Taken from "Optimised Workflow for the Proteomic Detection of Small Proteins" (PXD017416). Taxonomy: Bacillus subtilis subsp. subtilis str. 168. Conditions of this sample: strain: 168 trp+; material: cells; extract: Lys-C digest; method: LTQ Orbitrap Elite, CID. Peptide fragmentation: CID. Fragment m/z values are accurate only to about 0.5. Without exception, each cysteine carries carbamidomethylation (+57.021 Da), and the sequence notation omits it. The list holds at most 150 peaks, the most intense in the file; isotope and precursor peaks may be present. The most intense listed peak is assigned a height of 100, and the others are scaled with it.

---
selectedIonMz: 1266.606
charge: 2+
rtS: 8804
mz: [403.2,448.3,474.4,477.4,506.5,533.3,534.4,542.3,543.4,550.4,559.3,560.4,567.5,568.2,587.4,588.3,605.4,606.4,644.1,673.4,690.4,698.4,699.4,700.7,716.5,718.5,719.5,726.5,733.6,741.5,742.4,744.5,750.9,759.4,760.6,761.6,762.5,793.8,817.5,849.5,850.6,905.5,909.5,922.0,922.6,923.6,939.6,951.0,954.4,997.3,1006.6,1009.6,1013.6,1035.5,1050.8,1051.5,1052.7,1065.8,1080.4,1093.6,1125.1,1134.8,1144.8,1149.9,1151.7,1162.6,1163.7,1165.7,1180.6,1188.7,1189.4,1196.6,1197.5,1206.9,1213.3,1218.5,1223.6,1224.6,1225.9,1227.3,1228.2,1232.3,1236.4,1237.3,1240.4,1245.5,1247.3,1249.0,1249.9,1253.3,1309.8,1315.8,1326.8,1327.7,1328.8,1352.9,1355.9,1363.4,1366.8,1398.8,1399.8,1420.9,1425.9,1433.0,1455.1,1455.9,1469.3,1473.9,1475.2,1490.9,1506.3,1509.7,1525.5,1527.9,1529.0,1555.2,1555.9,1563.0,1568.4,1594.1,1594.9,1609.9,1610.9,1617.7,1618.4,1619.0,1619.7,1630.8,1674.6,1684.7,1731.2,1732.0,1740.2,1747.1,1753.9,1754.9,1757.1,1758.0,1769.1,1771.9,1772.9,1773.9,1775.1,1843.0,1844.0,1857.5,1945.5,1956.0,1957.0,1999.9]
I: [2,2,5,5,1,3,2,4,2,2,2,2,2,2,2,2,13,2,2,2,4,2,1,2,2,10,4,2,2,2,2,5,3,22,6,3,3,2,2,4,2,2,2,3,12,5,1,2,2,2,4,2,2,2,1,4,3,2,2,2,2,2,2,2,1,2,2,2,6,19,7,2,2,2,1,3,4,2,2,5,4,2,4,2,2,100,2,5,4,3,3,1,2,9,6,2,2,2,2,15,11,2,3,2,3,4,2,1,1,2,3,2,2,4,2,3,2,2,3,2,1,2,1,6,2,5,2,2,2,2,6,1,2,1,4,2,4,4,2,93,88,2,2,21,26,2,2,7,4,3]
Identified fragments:
m/z 533.3: y4
m/z 759.4: y6 +PE
m/z 922.6: y7 +Y
m/z 1051.5: y8 +E
m/z 1180.6: y9 +E
m/z 1327.7: y10 +F
m/z 1398.8: y11 +A
m/z 1527.9: y12 +E
m/z 1771.9: y14 +PF
m/z 1843.0: y15 +A
m/z 922.0: y15++
m/z 1956.0: y16 +L
m/z 761.6: b6
m/z 1999.9: b16
m/z 1162.6: y9-H2O
m/z 1509.7: y12-H2O
m/z 1753.9: y14-H2O
m/z 559.3: b4-H2O
m/z 744.5: b6-NH3
m/z 1188.7: b10-NH3 or y19++
m/z 760.6: y6 isotope
m/z 923.6: y7 isotope
m/z 1163.7: y9-H2O isotope
m/z 1328.8: y10 isotope
m/z 1399.8: y11 isotope
m/z 1529.0: y12 isotope
m/z 1772.9: y14 isotope
m/z 1844.0: y15 isotope
m/z 1957.0: y16 isotope
Top candidate: [Carbamyl]-LKYELAPFEAFEEYPEWEAK
Probability correct: 85%
Could also be: other (prob. 15%)
Explained intensity: 49% | From protein: Aminopeptidase AmpS (ampS, P39762) | Protein positions: 67-86 | Organism: Bacillus subtilis | Stretches of unproven order: L1-E4, P7-F8, P15-E16, W17-K20